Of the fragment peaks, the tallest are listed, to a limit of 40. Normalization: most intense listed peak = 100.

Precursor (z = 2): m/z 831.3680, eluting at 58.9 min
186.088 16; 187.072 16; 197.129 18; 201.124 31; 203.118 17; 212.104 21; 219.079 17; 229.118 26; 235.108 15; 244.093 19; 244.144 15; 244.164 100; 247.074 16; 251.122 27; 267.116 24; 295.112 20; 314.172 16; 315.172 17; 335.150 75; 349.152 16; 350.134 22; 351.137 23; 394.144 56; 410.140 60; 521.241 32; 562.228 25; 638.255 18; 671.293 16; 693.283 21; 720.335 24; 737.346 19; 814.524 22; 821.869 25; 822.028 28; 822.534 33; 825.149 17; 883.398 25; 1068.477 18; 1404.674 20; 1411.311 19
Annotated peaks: 410.14 [b3]; 521.24 [y5]; 883.40 [y8]; 720.34 [y7]; 267.12 [a2]; 295.11 [b2]; 1068.48 [y10]
Rank 1: M[+15.9949]FDLANAYAQGEGMK
Probability: 0.90
Elemental formula: C71H108N18O24S2 | Mass error: -0.7 ppm | Share of listed intensity explained: 19% | Backbone bonds with an ion: 6 of 14 | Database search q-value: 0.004

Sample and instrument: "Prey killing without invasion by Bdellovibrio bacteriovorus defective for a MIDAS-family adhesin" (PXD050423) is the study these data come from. Proteomics of empty E. coli prey bdelloplasts left after predation by a Bdellovibrio bacteriovorus mutant lacking the MIDAS adhesin gene bd0875. The aim was to show that predator proteins secreted during failed invasion remain in the dead prey. A single enriched sample was analysed. Sample conditions: organism: Escherichia coli prey with Bdellovibrio bacteriovorus predator; strain: B. bacteriovorus HD100 Δbd0875 on E. coli S17-1; material: empty bdelloplasts enriched by Percoll gradient; genotype: predator deletion of bd0875 (MIDAS adhesin). For digestion, trypsin was used. Acquired on Q Exactive with HCD.